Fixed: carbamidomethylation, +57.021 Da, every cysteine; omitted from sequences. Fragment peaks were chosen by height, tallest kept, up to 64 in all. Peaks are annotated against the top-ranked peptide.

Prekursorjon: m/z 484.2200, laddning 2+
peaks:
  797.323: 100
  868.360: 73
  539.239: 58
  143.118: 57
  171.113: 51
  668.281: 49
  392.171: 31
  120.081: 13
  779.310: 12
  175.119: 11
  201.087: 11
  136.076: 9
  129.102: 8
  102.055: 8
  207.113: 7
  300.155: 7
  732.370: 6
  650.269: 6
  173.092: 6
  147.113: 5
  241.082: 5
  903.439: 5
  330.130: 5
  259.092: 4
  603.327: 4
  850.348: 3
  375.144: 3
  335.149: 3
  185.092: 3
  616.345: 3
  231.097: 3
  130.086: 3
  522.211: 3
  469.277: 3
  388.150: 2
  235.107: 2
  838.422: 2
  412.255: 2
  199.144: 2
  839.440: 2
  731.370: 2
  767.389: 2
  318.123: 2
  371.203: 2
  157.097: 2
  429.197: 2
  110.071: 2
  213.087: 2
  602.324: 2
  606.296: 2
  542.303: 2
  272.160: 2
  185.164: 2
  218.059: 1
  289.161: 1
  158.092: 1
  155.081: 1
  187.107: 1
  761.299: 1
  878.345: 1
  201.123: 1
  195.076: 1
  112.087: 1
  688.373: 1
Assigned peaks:
| m/z | ion |
|---|---|
| 175.119 | y1+ +R |
| 335.149 | y2+ +C |
| 392.171 | y3+ +G |
| 539.239 | y4+ +F |
| 668.281 | y5+ +E |
| 797.323 | y6+ +E |
| 868.360 | y7+ +A |
| 171.113 | b2+ +VA |
| 300.155 | b3+ +E |
| 429.197 | b4+ +E |
| 158.092 | y1-NH3+ |
| 318.123 | y2-NH3+ |
| 375.144 | y3-NH3+ |
| 522.211 | y4-NH3+ |
| 650.269 | y5-H2O+ |
| 779.310 | y6-H2O+ |
| 850.348 | y7-H2O+ |
| 143.118 | a2+ |
| 272.160 | a3+ |
| 173.092 | int(AE-CO) |
| 201.087 | int(AE) |
| 218.059 | int(GC) |
| 231.097 | int(EE-CO) |
| 241.082 | int(EE-H2O) |
| 259.092 | int(EE) |
| 330.130 | int(AEE) |
| 102.055 | imm E |
| 112.087 | imm R-NH3 |
| 120.081 | imm F |
Interpretation: VAEEFGCR
Estimated confidence: 99%
PTMs: only the fixed ones
Calculated mass: 966.4229 Da
Mass error: +2.6 ppm
Share of listed intensity explained: 85%
Backbone bonds with an ion: 7 of 7
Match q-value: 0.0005
Neutral mass: 966.425 Da
Order taken from the database: none

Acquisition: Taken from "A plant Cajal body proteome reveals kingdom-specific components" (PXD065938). The sample was taken from Nicotiana benthamiana. Conditions of this sample: material: leaf nuclear fractions and isolated Cajal bodies; extract: fluorescence-activated sorted nuclei and particles, crosslink reversed; method: label-free, Orbitrap Exploris 480, top20 HCD; pooled peak list. The sample was digested using trypsin. Where isotope peaks gave a fragment's charge, it was converted to its singly charged m/z.